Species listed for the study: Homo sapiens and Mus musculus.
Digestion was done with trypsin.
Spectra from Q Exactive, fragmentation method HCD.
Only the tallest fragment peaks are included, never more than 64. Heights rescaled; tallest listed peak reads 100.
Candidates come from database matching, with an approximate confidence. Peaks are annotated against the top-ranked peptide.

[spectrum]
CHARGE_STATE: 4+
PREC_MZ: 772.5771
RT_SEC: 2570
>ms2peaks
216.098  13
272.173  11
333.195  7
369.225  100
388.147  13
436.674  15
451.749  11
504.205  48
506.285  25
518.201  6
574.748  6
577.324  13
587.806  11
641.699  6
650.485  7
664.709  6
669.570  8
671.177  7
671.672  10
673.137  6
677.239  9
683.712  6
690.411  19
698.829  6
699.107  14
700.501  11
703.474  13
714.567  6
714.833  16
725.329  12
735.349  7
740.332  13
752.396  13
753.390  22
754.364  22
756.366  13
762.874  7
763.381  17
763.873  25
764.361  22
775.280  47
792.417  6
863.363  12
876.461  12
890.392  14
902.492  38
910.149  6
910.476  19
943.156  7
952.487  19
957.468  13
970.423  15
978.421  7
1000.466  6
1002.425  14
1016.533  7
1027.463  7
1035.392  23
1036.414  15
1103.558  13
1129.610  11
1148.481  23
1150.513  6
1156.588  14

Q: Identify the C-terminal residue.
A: The residue is arginine (R).

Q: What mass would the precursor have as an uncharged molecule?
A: A neutral mass of 3086.279 Da follows from (m/z − 1.00728) × 4.

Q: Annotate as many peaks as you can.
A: {"y2": 272.173, "y3": 369.225, "b6^2+": 388.147, "b7^2+": 436.674, "y8^2+": 451.749, "y4": 506.285, "b8^2+": 518.201, "b9^2+": 574.748, "y5": 577.324, "y11^2+": 587.806, "y6": 690.411, "y13^2+": 725.329, "b6": 775.280, "y16^2+": 890.392, "y8": 902.492, "y17^2+": 970.423, "y9": 1016.533, "b8": 1035.392, "y10": 1103.558, "b9": 1148.481, "y11-H2O": 1156.588}

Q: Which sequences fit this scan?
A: FC[Carbamidomethyl]SHENPYLC[Carbamidomethyl]SNEC[Carbamidomethyl]DASNPDLAHPPR
Est. probability: 0.99

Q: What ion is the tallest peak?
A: m/z 369.225 = y3; the last 3 residues (PPR), charge 1+.

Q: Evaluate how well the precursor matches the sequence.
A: Expected m/z 772.5749; deviation +2.8 ppm.

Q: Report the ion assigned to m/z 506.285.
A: That's y4 at m/z 506.285, in other words the last 4 residues (HPPR), charge 1+.